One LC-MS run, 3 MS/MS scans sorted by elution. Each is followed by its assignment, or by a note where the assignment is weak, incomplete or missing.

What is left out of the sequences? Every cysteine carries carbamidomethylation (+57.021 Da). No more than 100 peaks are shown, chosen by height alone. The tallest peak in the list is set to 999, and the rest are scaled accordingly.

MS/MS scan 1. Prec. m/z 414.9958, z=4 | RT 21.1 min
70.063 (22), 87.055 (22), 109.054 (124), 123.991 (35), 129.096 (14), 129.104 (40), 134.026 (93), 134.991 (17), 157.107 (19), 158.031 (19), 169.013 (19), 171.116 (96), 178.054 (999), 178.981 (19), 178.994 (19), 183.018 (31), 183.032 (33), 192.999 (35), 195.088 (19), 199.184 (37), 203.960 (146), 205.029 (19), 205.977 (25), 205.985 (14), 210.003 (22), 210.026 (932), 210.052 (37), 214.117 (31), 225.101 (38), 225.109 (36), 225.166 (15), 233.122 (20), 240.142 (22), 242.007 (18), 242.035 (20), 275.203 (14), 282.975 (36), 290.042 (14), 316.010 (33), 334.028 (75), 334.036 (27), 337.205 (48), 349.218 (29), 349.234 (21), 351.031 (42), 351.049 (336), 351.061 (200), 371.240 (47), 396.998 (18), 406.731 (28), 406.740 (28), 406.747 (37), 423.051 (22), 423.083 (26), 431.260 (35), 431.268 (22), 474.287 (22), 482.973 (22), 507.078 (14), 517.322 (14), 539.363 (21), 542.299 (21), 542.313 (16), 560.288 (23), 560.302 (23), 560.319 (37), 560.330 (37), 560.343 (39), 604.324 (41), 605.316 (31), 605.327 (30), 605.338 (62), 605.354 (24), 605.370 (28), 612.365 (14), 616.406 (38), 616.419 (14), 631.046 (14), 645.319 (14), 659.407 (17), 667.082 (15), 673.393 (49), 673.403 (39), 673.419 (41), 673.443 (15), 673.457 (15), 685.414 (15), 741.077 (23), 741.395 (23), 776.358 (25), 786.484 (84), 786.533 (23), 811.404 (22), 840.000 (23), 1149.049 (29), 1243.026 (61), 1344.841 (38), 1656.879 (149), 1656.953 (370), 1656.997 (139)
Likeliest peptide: no confident match

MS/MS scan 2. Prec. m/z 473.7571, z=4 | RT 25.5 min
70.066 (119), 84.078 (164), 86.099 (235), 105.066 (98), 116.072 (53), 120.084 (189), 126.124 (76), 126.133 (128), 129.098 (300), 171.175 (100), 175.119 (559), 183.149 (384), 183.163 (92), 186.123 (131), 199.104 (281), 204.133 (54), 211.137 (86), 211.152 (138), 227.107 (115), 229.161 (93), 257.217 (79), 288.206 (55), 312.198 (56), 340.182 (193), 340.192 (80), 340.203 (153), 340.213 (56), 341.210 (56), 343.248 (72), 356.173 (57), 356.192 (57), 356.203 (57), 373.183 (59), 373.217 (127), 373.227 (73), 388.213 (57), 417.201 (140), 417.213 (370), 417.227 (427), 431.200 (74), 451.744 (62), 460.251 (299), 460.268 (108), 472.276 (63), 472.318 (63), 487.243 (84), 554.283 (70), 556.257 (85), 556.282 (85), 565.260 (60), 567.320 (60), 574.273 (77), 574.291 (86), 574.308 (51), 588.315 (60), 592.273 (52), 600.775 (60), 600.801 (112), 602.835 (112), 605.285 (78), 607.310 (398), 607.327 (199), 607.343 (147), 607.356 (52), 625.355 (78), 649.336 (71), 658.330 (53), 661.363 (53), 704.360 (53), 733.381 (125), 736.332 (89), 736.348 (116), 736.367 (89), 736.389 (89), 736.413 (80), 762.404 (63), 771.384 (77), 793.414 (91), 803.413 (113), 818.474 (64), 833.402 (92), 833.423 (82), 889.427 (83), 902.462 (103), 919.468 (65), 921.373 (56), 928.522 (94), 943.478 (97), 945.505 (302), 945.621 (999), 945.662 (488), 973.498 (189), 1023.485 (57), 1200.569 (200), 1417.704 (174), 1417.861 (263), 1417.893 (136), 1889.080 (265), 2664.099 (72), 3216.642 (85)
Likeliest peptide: unassigned

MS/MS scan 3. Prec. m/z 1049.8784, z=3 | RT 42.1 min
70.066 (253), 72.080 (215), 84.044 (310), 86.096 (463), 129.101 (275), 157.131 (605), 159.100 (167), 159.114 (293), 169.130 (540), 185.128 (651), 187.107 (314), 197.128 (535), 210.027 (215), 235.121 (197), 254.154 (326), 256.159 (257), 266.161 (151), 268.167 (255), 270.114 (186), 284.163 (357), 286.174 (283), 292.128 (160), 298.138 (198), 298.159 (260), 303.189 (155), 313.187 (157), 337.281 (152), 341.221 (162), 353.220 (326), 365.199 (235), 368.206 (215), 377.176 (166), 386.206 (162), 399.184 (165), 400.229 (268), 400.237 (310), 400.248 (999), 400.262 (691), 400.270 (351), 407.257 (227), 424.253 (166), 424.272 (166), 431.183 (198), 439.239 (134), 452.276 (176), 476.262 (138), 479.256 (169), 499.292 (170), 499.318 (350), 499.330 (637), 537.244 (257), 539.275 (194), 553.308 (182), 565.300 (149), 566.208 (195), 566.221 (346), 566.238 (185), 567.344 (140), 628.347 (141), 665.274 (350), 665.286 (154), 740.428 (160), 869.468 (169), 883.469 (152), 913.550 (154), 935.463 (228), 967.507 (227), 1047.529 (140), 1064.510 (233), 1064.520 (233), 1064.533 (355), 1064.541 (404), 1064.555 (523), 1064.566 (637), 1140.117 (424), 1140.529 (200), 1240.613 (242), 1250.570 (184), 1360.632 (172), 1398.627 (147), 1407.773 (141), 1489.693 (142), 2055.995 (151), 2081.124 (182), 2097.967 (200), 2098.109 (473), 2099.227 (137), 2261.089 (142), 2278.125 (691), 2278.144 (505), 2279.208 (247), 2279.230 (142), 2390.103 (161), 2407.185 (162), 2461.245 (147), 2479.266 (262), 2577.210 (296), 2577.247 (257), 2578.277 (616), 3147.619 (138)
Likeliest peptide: unidentified

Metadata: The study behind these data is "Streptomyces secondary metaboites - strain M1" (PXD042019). The analysed material came from Streptomyces globisporus. A Streptomyces globisporus isolate (strain M1) from the rhizosphere of a traditional medicinal plant was characterised as a source of antimicrobial secondary metabolites. Its intracellular proteome from mycelium of a three-day broth culture was profiled by a single label-free shotgun proteomics run. Mycelium sonicated in ammonium bicarbonate, TCA/acetone precipitation, reduction, alkylation, trypsin/Lys-C digestion; microflow C18 LC (90 min gradient) on TripleTOF 5600, positive ESI, data-dependent acquisition. Sample conditions: strain: M1 (rhizosphere isolate); material: mycelium (intracellular proteins); time: 3 days; extract: tryptic/Lys-C peptides of TCA-precipitated protein. Protease used: trypsin. Spectra were acquired on TripleTOF 5600.